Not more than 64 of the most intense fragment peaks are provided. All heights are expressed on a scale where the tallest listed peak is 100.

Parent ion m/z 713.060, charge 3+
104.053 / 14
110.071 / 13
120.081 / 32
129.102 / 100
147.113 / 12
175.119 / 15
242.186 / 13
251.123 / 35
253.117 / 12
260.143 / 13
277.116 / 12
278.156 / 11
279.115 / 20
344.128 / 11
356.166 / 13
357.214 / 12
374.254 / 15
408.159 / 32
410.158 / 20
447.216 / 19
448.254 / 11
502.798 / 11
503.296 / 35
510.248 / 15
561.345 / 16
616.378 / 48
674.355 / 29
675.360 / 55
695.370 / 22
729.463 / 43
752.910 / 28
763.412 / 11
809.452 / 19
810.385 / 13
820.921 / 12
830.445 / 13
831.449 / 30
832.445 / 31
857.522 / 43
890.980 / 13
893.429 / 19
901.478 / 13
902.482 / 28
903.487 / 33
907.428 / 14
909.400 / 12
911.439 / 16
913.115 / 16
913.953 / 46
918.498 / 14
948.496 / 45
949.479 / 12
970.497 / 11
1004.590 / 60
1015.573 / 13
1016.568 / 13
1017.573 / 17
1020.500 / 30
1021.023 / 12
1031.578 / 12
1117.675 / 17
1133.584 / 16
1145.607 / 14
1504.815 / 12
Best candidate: IKDYISDNALFQLLEAKR
Confidence: high, 99%
Mods: none
Formula: C97H157N25O29
Backbone bonds with an ion: 12 of 17
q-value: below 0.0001
Species: Cellulophaga lytica
Peak identities: 120.081 (Imm-F), 175.119 (y1), 242.186 (b2), 357.214 (b3), 374.254 (y3), 502.798 (y8 2+), 503.296 (y4), 616.378 (y5), 729.463 (y6), 752.910 (y13 2+), 809.452 (y14 2+), 857.522 (y7), 890.980 (y15 2+), 948.496 (y16 2+), 1004.590 (y8), 1020.500 (b9), 1117.675 (y9), 1133.584 (b10), 1504.815 (y13)

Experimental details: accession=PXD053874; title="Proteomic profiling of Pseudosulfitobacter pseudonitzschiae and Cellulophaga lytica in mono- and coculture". Species listed for the study: Cellulophaga lytica and Pseudosulfitobacter pseudonitzschiae. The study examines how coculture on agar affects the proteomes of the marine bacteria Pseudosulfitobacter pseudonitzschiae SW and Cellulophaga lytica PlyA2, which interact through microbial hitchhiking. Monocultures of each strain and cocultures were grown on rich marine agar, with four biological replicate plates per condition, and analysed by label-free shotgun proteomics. Sample details: material: cells from agar colonies; medium: RMAR agar (1.2% agar). Peptides were generated by digestion with trypsin. Acquired on Orbitrap Exploris 480 with HCD.